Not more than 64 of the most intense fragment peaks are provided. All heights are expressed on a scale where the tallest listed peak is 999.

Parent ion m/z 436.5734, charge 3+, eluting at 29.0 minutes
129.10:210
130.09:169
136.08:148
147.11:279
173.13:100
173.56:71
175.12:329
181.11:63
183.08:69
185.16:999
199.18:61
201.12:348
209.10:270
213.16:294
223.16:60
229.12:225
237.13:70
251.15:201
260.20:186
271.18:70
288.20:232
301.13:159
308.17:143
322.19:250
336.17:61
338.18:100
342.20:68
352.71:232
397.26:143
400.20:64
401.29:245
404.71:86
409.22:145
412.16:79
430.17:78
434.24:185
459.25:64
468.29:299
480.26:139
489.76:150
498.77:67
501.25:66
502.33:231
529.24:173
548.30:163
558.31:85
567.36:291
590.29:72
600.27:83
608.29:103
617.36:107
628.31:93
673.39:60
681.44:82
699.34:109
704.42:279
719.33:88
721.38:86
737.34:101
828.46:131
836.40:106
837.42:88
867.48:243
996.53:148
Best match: ASIHAPNDTIIR
Probability correct: 0.99
Monoisotopic mass: 1306.6993 Da; Precursor error: -0.7 ppm; Bonds covered: 7 of 11; Observed mass: 1306.698 Da; Order not shown by the fragments: A1-H4, P6-N7
Identified fragments:
129.10:210 <unknown>
130.09:169 <unknown>
136.08:148 <unknown>
147.11:279 <unknown>
173.13:100 <unknown>
173.56:71 <unknown>
175.12:329 <y1>
181.11:63 <unknown>
183.08:69 <unknown>
185.16:999 <unknown>
199.18:61 <unknown>
201.12:348 <unknown>
209.10:270 <unknown>
213.16:294 <unknown>
223.16:60 <unknown>
229.12:225 <unknown>
237.13:70 <unknown>
251.15:201 <unknown>
260.20:186 <unknown>
271.18:70 <y2-NH3>
288.20:232 <y2>
301.13:159 <unknown>
308.17:143 <unknown>
322.19:250 <unknown>
336.17:61 <unknown>
338.18:100 <unknown>
342.20:68 <unknown>
352.71:232 <unknown>
397.26:143 <unknown>
400.20:64 <unknown>
401.29:245 <y3>
404.71:86 <unknown>
409.22:145 <b4>
412.16:79 <unknown>
430.17:78 <unknown>
434.24:185 <unknown>
459.25:64 <unknown>
468.29:299 <unknown>
480.26:139 <b5>
489.76:150 <unknown>
498.77:67 <unknown>
501.25:66 <unknown>
502.33:231 <y4>
529.24:173 <unknown>
548.30:163 <unknown>
558.31:85 <unknown>
567.36:291 <unknown>
590.29:72 <unknown>
600.27:83 <unknown>
608.29:103 <unknown>
617.36:107 <y5>
628.31:93 <unknown>
673.39:60 <unknown>
681.44:82 <unknown>
699.34:109 <unknown>
704.42:279 <unknown>
719.33:88 <unknown>
721.38:86 <unknown>
737.34:101 <unknown>
828.46:131 <y7>
836.40:106 <unknown>
837.42:88 <unknown>
867.48:243 <unknown>
996.53:148 <unknown>
Likely interfering peptide: VLVEYHVAHLK/3 at m/z 436.59, with y1 (147.11), b2 (213.16), y2 (260.20), y3 (397.26), y4 (468.29), y5 (567.36), y6 (704.42), y7 (867.48), y8 (996.53)

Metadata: Proteolytic enzyme: trypsin. These spectra were measured on Orbitrap Fusion.